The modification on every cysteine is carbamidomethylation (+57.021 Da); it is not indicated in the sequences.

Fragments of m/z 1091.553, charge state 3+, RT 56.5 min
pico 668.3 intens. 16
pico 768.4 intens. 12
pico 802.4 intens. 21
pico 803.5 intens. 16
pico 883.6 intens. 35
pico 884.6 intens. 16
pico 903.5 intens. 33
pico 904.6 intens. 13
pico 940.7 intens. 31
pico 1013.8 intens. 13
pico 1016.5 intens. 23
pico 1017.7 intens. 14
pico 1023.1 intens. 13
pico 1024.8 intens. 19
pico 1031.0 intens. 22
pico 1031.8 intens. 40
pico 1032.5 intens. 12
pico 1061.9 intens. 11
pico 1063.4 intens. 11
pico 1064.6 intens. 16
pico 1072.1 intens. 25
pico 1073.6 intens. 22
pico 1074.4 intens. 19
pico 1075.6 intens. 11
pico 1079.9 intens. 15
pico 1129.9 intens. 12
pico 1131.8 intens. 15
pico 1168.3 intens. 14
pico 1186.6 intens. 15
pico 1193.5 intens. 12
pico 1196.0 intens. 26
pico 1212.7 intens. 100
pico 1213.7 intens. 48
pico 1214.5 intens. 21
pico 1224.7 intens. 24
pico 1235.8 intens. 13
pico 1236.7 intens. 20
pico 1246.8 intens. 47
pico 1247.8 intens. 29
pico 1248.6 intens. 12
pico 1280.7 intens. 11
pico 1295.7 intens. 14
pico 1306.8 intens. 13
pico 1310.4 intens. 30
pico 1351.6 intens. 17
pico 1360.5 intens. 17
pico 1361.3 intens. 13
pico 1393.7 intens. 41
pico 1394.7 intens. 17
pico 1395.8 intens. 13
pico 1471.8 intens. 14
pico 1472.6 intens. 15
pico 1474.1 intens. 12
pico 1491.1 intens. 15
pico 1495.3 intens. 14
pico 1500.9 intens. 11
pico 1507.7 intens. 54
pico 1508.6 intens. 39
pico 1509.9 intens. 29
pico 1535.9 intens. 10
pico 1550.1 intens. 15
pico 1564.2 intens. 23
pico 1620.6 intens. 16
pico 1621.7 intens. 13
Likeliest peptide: KKEPVGEDESIPEDVLNFDDLTADTLAALK (0.99)
Mods: none
Chemical formula: C143H230N34O53
Explained intensity: 47%
Bonds covered: 11 of 29
Source protein: Serine--tRNA ligase, cytoplasmic (Sars1, Q6P799)
Protein positions: 70-99
Order not shown by the fragments: K1-E7, E9-I11, P12-L16, A23-A27, A28-K30
Assigned peaks: 768.4 [b7] | 802.4 [y8] | 883.6 [b16(2+) or b8] | 903.5 [y9] | 904.6 [y9+i] | 940.7 [b17(2+)] | 1016.5 [y10] | 1017.7 [y10+i] | 1031.0 [y19(2+)] | 1131.8 [y11] | 1196.0 [y22(2+)] | 1212.7 [b11] | 1213.7 [b11+i] | 1246.8 [y12] | 1247.8 [y12+i] | 1393.7 [y13] | 1394.7 [y13+i] | 1471.8 [b27(2+)] | 1507.7 [y14] | 1508.6 [y14+i]

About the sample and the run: The sample was prepared from Rattus norvegicus. Sample details: strain: Brown Norway; material: retina. Protease for the digest: trypsin. Data acquired on LTQ Orbitrap Velos. Fragment tolerance: 0.5 m/z.